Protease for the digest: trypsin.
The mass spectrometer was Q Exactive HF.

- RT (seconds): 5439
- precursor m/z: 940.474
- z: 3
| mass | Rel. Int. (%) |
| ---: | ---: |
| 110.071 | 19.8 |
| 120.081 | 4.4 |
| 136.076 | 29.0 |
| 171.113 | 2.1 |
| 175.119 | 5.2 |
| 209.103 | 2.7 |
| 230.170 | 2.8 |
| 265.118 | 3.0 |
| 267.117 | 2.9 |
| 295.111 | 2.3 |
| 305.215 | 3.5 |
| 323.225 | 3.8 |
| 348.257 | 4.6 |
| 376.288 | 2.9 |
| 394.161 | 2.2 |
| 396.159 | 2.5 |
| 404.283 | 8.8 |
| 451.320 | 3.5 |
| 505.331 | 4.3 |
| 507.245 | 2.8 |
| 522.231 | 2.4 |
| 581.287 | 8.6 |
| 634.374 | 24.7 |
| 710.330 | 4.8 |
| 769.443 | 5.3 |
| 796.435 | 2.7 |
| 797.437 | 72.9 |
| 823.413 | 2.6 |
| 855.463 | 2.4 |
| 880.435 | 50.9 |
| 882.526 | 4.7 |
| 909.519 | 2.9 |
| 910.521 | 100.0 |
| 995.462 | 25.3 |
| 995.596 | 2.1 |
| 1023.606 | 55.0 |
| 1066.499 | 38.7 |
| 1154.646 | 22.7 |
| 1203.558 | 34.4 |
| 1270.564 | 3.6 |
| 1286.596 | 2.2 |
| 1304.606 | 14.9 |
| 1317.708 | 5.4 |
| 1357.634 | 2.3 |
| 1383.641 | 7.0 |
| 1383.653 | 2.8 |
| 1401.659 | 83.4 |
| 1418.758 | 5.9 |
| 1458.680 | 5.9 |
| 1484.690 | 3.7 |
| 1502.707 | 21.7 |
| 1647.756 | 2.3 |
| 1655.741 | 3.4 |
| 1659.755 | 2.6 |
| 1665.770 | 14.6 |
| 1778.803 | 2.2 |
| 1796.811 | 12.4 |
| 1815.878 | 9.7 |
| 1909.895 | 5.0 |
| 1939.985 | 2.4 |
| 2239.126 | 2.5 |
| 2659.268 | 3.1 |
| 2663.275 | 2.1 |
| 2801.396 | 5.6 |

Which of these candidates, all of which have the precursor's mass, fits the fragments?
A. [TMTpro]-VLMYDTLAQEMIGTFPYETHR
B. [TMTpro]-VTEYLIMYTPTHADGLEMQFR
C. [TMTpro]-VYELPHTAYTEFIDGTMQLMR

Result: B, [TMTpro]-VTEYLIMYTPTHADGLEMQFR. b and y ions that find a matching peak: 2 for A, 25 for B and 2 for C.

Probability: 0.99
Explained peaks: 175.119 = y1+ +R | 581.287 = y4+ +MQF | 710.330 = y5+ +E | 823.413 = y6+ +L | 880.435 = y7+ +G | 995.462 = y8+ +D | 1066.499 = y9+ +A | 1203.558 = y10+ +H | 1304.606 = y11+ +T | 1401.659 = y12+ +P | 1502.707 = y13+ +T | 1665.770 = y14+ +Y | 1796.811 = y15+ +M | 1909.895 = y16+ +I | 404.283 = b1+ +[TMTpro]-V | 505.331 = b2+ +T | 634.374 = b3+ +E | 797.437 = b4+ +Y | 910.521 = b5+ +L | 1023.606 = b6+ +I | 1154.646 = b7+ +M | 1317.708 = b8+ +Y | 1418.758 = b9+ +T | 1939.985 = b14+ | 2239.126 = b17+ +GLE | 1286.596 = y11-H2O+ | 1383.653 = y12-H2O+ | 1484.690 = y13-H2O+ | 1647.756 = y14-H2O+ | 1778.803 = y15-H2O+ | 376.288 = a1+ | 769.443 = a4+ | 882.526 = a5+ | 171.113 = internal GL | 209.103 = internal HA | 265.118 = internal YT | 267.117 = internal MY-CO | 295.111 = internal MY | 394.161 = internal TEY | 396.159 = internal MYT | 507.245 = internal TEYL | 522.231 = internal PTHAD | 110.071 = imm H | 120.081 = imm F | 136.076 = imm Y | 305.215 = cleaved tag